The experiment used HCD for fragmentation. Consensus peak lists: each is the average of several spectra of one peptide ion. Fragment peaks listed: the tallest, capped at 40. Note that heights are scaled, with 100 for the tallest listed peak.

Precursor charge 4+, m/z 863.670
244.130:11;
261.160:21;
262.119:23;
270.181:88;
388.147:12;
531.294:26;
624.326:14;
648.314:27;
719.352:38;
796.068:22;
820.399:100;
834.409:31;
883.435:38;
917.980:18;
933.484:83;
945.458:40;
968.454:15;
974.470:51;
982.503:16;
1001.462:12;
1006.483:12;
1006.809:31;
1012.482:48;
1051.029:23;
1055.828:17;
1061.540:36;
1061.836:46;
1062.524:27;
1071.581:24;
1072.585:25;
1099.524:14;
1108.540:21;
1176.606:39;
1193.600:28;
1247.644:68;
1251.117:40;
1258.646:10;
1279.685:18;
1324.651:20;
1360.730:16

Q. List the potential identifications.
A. GVLFNSGEFN[+0.9840]GLDHEAAFNAIADKLTAMGVGER (95%)

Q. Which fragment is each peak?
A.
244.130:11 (internal DK);
261.160:21 (internal LF);
262.119:23 (internal FN);
270.181:88 (b3);
388.147:12 (internal NSGE);
531.294:26 (b5);
624.326:14 (y12++);
648.314:27 (y6);
719.352:38 (y7);
796.068:22 (y23+++);
820.399:100 (y8);
834.409:31 (y24+++);
883.435:38 (y25+++);
917.980:18 (y18++);
933.484:83 (y9);
945.458:40 (y27+++);
968.454:15 (?);
974.470:51 (y28+++);
982.503:16 (y19++);
1001.462:12 (?);
1006.483:12 (?);
1006.809:31 (?);
1012.482:48 (y29+++);
1051.029:23 (y20++);
1055.828:17 (?);
1061.540:36 (?);
1061.836:46 (?);
1062.524:27 (?);
1071.581:24 (?);
1072.585:25 (?);
1099.524:14 (?);
1108.540:21 (y21++);
1176.606:39 (y11);
1193.600:28 (y23++);
1247.644:68 (y12);
1251.117:40 (y24++);
1258.646:10 (?);
1279.685:18 (?);
1324.651:20 (y25++);
1360.730:16 (y13)

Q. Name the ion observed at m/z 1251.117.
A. Peak at m/z 1251.117, assigned y24++: the last 24 residues (NGLDHEAAFNAIADKLTAMGVGER), charge 2+.